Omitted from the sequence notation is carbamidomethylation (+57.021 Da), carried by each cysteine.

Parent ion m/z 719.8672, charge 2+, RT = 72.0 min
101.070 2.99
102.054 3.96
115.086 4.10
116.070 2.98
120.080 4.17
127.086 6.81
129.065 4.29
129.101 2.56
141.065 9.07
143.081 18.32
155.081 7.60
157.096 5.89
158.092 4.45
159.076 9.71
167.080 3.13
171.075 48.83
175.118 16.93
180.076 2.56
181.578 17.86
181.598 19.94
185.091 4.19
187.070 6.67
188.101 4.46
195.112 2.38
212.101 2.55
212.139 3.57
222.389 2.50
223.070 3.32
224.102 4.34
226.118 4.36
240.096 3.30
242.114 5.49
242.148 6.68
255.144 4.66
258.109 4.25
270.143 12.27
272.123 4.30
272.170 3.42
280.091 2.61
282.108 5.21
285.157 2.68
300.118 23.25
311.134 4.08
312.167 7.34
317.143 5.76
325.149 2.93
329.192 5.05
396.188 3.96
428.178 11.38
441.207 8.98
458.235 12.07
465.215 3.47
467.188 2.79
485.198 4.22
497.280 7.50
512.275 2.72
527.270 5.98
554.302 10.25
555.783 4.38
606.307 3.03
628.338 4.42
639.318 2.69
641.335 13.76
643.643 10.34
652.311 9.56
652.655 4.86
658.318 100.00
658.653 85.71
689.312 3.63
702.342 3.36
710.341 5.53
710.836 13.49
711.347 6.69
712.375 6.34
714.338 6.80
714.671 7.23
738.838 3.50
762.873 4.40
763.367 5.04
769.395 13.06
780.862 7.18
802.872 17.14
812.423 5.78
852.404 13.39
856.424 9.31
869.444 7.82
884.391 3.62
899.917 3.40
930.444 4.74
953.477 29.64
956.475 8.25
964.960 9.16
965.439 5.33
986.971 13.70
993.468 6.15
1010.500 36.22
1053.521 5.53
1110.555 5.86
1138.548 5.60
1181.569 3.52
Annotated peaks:
  102.054 imm. E
  129.101 a2
  157.096 b2
  158.092 y1-NH3
  175.118 y1
  441.207 y4-NH3
  458.235 y4
  527.270 y11(2+)
  554.302 y5-NH3
  555.783 y12(2+)
  628.338 y6
  711.347 precursor-NH3(2+)
  812.423 y8
  852.404 y9-NH3
  869.444 y9
  956.475 y10
  1053.521 y11
  1110.555 y12
  1181.569 y13
Candidates, best first: {"VGTAGPSGPSGLPGER": "very likely, 90%"}
Modified residues: none; Mass error: -0.9 ppm; Bonds covered: 10 of 15; Observed mass: 1437.720 Da; Stretches of unproven order: V1-G2, P9-S10, G11-L12, P13-E15

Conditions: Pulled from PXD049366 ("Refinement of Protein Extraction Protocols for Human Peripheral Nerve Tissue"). Sample organism: Homo sapiens. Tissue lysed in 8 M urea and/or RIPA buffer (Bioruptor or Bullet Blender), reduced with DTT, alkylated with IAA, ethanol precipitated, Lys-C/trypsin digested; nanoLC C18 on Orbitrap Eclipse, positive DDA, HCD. The sample: material: sural nerve tissue, fresh frozen; extract: 8 M urea, Bioruptor sonication. Enzyme: trypsin. For these measurements the instrument was Orbitrap Eclipse and fragmentation was done by HCD.